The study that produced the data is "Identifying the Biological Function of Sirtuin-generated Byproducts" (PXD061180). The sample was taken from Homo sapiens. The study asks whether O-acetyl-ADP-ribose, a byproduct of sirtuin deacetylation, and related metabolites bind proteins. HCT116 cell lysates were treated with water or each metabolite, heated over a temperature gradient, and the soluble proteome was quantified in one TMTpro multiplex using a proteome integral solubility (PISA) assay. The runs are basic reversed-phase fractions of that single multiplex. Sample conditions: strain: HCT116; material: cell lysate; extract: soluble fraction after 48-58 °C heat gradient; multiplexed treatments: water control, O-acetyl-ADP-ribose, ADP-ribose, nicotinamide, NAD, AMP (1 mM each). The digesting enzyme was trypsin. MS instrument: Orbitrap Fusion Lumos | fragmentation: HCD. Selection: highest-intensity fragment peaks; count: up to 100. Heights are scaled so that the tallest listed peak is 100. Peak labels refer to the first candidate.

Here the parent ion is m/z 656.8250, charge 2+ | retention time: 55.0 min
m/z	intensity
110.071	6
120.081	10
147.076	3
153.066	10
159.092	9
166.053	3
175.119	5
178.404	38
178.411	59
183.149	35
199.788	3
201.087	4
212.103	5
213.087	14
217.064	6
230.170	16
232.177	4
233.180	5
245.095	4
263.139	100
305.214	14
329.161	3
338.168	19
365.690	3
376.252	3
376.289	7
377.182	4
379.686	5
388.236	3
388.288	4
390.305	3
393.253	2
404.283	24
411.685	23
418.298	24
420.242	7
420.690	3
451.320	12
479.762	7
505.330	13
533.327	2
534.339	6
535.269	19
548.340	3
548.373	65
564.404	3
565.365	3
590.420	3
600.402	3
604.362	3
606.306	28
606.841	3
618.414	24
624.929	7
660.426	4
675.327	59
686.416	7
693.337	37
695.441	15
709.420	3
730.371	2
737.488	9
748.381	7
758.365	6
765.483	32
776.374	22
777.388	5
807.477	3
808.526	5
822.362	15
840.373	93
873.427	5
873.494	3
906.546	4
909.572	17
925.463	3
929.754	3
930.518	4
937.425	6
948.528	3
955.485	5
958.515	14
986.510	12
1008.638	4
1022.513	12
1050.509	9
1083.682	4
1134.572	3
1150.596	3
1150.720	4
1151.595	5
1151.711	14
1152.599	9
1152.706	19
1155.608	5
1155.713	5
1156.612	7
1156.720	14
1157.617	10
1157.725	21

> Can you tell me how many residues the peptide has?
9 residues.

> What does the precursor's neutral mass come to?
The calculation (m/z − 1.00728) × 2 returns 1311.635 Da.

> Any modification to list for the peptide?
Yes, as follows: a TMTpro tag on the N-terminus and oxidation on M5.

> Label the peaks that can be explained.
y2 +PF at 263.14, b1 +(+304.21)-D at 420.24, b2 +D at 535.27, b3 +A at 606.31, b4 +S at 693.34, b5 +M(+15.99) at 840.37, b6 +P at 937.43, b7 +L at 1050.51, b4-H2O at 675.33, b5-CH4SO at 776.37, b5-H2O at 822.36, b6-CH4SO at 873.43, b7-CH4SO at 986.51, a7 at 1022.51, F immonium at 120.08, intact tag at 305.21

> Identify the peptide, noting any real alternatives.
1) (+304.21)-DDASM(+15.99)PLPF (0.99)

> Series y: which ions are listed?
y2.